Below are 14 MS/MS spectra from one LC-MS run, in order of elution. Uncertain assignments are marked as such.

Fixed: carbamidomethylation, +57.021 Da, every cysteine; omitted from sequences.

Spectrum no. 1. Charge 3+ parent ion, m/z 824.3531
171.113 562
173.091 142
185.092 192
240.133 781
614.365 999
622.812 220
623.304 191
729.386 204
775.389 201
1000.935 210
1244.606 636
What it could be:
1) VATTAEDS(+79.97)DGEAPTSTEDPQNKK (50%)
Ion assignments: 171.11 b2, 173.09 AT internal, 614.37 y5, 622.81 y11++, 729.39 y6, 1000.94 y19-H3PO4++, 1244.61 y11

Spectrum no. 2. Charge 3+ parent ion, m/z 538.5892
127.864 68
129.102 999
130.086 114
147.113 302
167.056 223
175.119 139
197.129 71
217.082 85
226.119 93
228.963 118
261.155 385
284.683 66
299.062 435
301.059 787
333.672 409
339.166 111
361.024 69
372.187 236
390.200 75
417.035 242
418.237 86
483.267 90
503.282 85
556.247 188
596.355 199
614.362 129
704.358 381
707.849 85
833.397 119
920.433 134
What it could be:
1) KRS(+79.97)EISESNIENK (90%)
2) KRSEIS(+79.97)ESNIENK (5%)
PTMs: phosphorylation on S3
Ion assignments, assuming the first: 129.10 y1-H2O, 130.09 y1-NH3, 147.11 y1, 261.16 y2, 372.19 y3-H2O, 390.20 y3, 483.27 b4-H3PO4, 503.28 y4, 556.25 b9++, 596.36 b5-H3PO4, 704.36 y6, 833.40 y7, 920.43 y8

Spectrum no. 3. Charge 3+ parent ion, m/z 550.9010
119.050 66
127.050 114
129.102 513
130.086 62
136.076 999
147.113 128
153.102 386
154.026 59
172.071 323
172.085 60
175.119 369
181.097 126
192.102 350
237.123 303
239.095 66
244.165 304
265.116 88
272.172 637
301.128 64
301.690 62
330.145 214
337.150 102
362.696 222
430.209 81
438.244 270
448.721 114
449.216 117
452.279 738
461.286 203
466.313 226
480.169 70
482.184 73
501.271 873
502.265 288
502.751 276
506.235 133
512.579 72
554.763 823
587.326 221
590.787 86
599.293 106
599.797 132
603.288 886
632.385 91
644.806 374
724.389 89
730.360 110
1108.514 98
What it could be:
1) YTT(+79.97)PPDGDHGNAAVR (98%)
PTMs: phosphorylation on T3
Ion assignments: 136.08 Imm-Y, 175.12 y1, 237.12 a2, 265.12 b2, 362.70 y7++, 448.72 y9++, 506.24 y10++, 554.76 y11++, 587.33 y6, 603.29 y12++, 644.81 y13-H3PO4++, 724.39 y7, 1108.51 y11

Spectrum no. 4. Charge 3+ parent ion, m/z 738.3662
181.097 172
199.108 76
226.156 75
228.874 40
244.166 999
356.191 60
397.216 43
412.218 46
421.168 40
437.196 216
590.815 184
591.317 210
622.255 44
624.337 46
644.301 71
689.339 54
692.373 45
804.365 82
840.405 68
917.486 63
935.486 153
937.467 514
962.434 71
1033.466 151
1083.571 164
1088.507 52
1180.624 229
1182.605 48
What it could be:
1) KS(+79.97)SAPAPTAAAPPATKEPTDPK (40%)
2) KSS(+79.97)APAPTAAAPPATKEPTDPK (35%)
3) KSSAPAPT(+79.97)AAAPPATKEPTDPK (10%)
Ion assignments, assuming the first: 181.10 PT-H2O internal, 199.11 PT internal, 226.16 y2-H2O, 244.17 y2, 356.19 b4-H3PO4, 397.22 b9-H3PO4++, 412.22 PTAAA internal, 437.20 b9-H2O++, 590.82 y11++, 591.32 y11++ isotope, 622.26 b6, 624.34 PPATKE internal, 935.49 b11-H3PO4, 962.43 b10, 1033.47 b11, 1083.57 y10, 1180.62 y11

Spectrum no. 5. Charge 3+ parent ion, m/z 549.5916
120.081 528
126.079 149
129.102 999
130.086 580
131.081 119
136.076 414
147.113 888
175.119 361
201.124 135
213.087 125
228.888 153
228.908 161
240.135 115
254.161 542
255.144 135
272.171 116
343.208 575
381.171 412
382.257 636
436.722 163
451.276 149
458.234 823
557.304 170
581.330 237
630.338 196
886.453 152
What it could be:
1) RPKS(+79.97)PDSAM(+15.99)FSSLK (90%)
PTMs: phosphorylation on S4 and oxidation on M9
Ion assignments: 120.08 Imm-F, 129.10 y1-H2O, 130.09 y1-NH3, 147.11 y1, 201.12 SL internal, 213.09 PD internal, 254.16 b2, 381.17 b6++, 382.26 b3, 451.28 b4-H3PO4, 581.33 y5

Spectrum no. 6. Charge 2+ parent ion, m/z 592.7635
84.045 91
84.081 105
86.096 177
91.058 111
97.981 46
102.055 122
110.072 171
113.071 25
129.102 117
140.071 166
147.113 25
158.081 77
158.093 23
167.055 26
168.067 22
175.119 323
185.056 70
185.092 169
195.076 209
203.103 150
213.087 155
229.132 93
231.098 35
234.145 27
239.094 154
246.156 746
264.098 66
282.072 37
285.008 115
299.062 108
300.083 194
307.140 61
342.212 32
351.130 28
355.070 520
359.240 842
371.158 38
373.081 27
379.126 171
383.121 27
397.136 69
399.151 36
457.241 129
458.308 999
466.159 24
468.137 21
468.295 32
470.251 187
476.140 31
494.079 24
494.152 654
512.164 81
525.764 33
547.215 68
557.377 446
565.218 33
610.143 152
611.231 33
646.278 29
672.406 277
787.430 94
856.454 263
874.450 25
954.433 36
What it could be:
1) ETS(+79.97)DDVVIAR (98%)
PTMs: phosphorylation on S3
Ion assignments: 84.05 Imm-E-H2O, 86.10 Imm-L/I, 102.06 a1, 158.09 y1-NH3, 175.12 y1, 203.10 a2, 213.09 b2-H2O, 229.13 y2-NH3, 231.10 b2, 246.16 y2, 342.21 y3-NH3, 359.24 y3, 458.31 y4, 557.38 y5, 610.14 b5-H2O, 672.41 y6, 787.43 y7, 856.45 y8-H3PO4, 954.43 y8

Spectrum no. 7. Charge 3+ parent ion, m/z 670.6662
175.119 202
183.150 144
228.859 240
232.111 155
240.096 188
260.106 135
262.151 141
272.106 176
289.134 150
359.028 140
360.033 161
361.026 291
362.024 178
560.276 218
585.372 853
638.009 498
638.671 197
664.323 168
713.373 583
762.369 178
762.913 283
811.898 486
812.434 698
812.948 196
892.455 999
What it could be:
1) KCVVANESDRVS(+79.97)PILSR (80%)
2) KCVVANES(+79.97)DRVSPILSR (10%)
Ion assignments, assuming the first: 175.12 y1, 232.11 CV-CO internal, 260.11 CV internal, 262.15 y2, 272.11 b2-NH3, 289.13 b2, 585.37 y5, 638.01 precursor-H3PO4+++, 664.32 b12-H3PO4++, 713.37 y13-H3PO4++, 762.37 y13++, 762.91 y14-H3PO4++, 811.90 y14++, 892.46 y16-H3PO4++

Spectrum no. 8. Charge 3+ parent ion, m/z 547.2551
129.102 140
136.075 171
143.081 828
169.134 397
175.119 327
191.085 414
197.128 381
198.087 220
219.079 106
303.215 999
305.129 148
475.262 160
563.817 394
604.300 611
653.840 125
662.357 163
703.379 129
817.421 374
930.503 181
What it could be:
1) SMS(+79.97)QPVLNVEGDKR (98%)
PTMs: phosphorylation on S3
Ion assignments: 169.13 PV-CO internal, 175.12 y1, 191.09 a2, 197.13 PV internal, 219.08 b2, 303.22 y2, 475.26 y4, 563.82 y10++, 604.30 y5, 662.36 y12-H3PO4++, 703.38 y6, 817.42 y7, 930.50 y8

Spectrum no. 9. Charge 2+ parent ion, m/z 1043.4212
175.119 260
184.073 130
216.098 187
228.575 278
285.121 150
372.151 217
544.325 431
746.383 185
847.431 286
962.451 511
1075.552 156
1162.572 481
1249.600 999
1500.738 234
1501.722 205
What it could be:
1) TNS(+79.97)SS(+79.97)SISSIDTSDQIQR (35%)
2) TNS(+79.97)SSS(+79.97)ISSIDTSDQIQR (30%)
3) TNSS(+79.97)SS(+79.97)ISSIDTSDQIQR (10%)
4) TNS(+79.97)S(+79.97)SSISSIDTSDQIQR (10%)
Ion assignments, assuming the first: 175.12 y1, 216.10 b2, 285.12 b3-H3PO4, 372.15 b4-H3PO4, 544.33 y4, 746.38 y6, 847.43 y7, 962.45 y8, 1075.55 y9, 1162.57 y10, 1249.60 y11

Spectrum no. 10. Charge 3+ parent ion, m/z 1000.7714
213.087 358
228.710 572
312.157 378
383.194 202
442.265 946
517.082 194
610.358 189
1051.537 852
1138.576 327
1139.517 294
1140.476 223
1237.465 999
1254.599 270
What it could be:
1) KPQES(+79.97)DDDLEPDVAQDSPENTPAPPTK (60%)
Ion assignments: 213.09 PD internal, 312.16 PDV internal, 383.19 PDVA internal, 442.27 y4, 610.36 y6, 1051.54 y10, 1138.58 y11, 1237.47 b10

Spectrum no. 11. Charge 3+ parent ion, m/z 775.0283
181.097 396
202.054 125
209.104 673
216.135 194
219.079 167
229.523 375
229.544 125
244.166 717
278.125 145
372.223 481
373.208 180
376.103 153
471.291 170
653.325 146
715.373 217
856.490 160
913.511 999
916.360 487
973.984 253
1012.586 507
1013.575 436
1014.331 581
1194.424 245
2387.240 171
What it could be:
1) SKT(+79.97)DDEEEPTVVGNGTIVGAPK (80%)
2) S(+79.97)KTDDEEEPTVVGNGTIVGAPK (10%)
Ion assignments, assuming the first: 216.14 b2, 244.17 y2, 372.22 y4, 471.29 y5, 856.49 y9, 913.51 y10, 916.36 b8-H3PO4, 1012.59 y11, 1014.33 b8, 1194.42 b10-H2O

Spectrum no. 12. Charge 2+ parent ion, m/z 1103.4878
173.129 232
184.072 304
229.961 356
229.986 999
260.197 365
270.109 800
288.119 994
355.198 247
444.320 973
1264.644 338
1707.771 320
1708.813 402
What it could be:
1) AESISS(+79.97)ASESSEDSESVAILK (30%)
2) AESISSAS(+79.97)ESSEDSESVAILK (25%)
3) AESIS(+79.97)SASESSEDSESVAILK (10%)
4) AESISSASESSEDS(+79.97)ESVAILK (10%)
Ion assignments, assuming the first: 260.20 y2, 270.11 b3-H2O, 288.12 b3, 444.32 y4, 1264.64 y12, 1707.77 y17-H3PO4

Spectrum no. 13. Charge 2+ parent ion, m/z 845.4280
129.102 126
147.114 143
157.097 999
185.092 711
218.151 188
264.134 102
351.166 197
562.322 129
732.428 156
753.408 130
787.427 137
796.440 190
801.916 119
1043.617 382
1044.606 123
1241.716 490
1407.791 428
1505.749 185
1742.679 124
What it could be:
1) SPPS(+79.97)PTPTLGISSGLAK (99%)
PTMs: phosphorylation on S4
Ion assignments: 129.10 y1-H2O, 147.11 y1, 157.10 a2, 185.09 b2, 218.15 y2, 264.13 b3-H2O, 351.17 b4-H3PO4, 562.32 y6, 732.43 y8, 796.44 precursor-H3PO4++, 801.92 y16++, 1043.62 y11, 1241.72 y13, 1407.79 y15-H3PO4

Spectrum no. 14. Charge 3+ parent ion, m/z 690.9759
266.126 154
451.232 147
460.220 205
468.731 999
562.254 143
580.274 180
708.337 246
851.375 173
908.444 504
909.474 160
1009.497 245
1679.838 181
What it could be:
1) HQS(+79.97)SDNLSLTSLQEFER (40%)
2) HQSS(+79.97)DNLSLTSLQEFER (35%)
3) HQSSDNLS(+79.97)LTSLQEFER (15%)
Ion assignments, assuming the first: 266.13 b2, 451.23 y3, 580.27 y4, 708.34 y5, 851.38 b8-H3PO4, 908.44 y7, 1009.50 y8

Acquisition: In terms of species, the sample is from Caenorhabditis elegans. The study asks how C. elegans encodes a learned salt concentration, and seeks neuronal targets of the kinase PKC-1. Neuron-specific proteins were biotinylated by pan-neuronal TurboID and enriched with streptavidin. Total and phosphopeptide profiles were then compared between pkc-1 loss-of-function mutants and worms expressing gain-of-function pkc-1 pan-neuronally, in triplicate. The sample: material: whole animals, neuronal proteins labelled by TurboID; genotype: pan-neuronal pkc-1(A160E) gain of function; pan-neuronal TurboID; time: young adult; extract: streptavidin-enriched proteins, phosphopeptides. The peptides result from digestion with trypsin. For these measurements the instrument was Q Exactive HF and fragmentation was done by HCD.